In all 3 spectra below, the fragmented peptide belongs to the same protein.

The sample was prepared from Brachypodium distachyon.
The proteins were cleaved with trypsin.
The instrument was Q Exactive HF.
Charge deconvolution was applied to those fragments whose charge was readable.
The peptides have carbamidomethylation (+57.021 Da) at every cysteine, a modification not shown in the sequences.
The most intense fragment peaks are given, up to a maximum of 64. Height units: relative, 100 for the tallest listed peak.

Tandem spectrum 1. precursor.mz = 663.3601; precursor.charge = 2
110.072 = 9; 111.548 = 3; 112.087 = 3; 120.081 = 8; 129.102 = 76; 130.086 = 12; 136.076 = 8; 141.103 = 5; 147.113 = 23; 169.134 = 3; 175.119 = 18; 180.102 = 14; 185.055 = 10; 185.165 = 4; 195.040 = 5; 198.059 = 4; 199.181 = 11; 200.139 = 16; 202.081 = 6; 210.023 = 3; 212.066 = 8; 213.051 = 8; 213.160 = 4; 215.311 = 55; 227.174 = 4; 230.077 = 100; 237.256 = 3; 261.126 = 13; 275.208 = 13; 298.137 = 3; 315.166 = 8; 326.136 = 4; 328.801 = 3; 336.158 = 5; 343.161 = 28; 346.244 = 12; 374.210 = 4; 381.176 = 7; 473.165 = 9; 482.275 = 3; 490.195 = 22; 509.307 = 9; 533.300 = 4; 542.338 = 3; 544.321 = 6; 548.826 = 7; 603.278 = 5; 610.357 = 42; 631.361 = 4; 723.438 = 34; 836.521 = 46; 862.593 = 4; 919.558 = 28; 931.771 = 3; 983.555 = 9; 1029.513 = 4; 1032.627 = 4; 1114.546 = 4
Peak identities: b2 at 230.077, y1-H2O at 129.102, y7 at 836.521, y5 at 610.357, y6 at 723.438, b3 at 343.161, y8-CH4SO at 919.558, y1 at 147.113, b4 at 490.195, int. AK at 200.139, y2 at 275.208, int. LM[Oxidation] at 261.126, y3 at 346.244, y1-NH3 at 130.086, int. LI-CO at 199.181, y8 at 983.555, y4 at 509.307, b4-NH3 at 473.165, immonium Y at 136.076, a3 at 315.166, b2-H2O at 212.066, b2-NH3 at 213.051, y9 2+ at 548.826, a2 at 202.081, b5 at 603.278, b3-NH3 at 326.136, int. LI at 227.174, int. LM[Oxidation]L at 374.210, p-CH4SO 2+ at 631.361
First choice: DNLM[Oxidation]LITYAKK, almost certain, 99%

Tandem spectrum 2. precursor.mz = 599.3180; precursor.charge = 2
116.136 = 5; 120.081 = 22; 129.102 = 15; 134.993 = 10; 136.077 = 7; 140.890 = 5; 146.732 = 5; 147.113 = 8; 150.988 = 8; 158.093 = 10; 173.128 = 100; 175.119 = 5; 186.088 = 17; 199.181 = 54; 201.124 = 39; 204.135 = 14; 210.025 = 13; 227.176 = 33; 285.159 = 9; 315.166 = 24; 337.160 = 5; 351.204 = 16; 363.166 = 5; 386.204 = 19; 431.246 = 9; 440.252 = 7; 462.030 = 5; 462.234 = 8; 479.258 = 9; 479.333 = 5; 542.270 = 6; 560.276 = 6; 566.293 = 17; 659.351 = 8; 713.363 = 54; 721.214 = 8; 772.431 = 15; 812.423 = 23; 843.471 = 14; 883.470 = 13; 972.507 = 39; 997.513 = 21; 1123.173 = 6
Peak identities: a2 at 173.128, y6 at 713.363, b2 at 201.124, b3 at 315.166, y7 at 812.423, immonium F at 120.081, y9 at 997.513, b4 at 386.204, y5 at 566.293, int. NA at 186.088, y3 at 351.204, y1-H2O at 129.102, y2 at 204.135, y8 at 883.470, int. NA-CO at 158.093, y4 at 479.258, int. NAV at 285.159, y4-NH3 at 462.234, y1 at 147.113, int. FSQ at 363.166
First choice: SLNAVFSQFGK, almost certain, 99%

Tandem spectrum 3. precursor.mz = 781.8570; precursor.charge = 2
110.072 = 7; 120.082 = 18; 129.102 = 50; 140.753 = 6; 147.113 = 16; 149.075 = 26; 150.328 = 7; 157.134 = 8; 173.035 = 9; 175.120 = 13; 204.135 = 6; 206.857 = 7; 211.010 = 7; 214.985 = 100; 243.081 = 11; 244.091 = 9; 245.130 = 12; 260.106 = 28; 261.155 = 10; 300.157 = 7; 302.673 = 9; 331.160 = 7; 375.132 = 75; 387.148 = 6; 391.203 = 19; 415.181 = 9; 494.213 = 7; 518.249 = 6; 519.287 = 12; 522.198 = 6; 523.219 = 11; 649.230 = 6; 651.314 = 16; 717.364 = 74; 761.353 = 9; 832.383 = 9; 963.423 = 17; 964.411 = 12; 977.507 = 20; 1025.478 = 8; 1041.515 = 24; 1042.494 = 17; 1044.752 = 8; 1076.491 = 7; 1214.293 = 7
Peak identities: b3 at 375.132, y1-H2O at 129.102, b2 at 260.106, y8 at 1041.515, y8-CH4SO at 977.507, y3 at 391.203, immonium F at 120.082, y1 at 147.113, int. PFYDK at 651.314, y4 at 519.287, int. PFYD at 523.219, b2-NH3 at 243.081, b4 at 522.198
First choice: MQDFPFYDKPM[Oxidation]K, almost certain, 98%

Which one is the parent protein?
RRM domain-containing protein (LOC100841222, I1HLM8).

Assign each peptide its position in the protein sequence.
SLNAVFSQFGK (40-50), MQDFPFYDKPMK (83-94), DNLMLITYAKK (241-251).

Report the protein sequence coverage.
Sequence coverage is 14% (34 of 251 residues).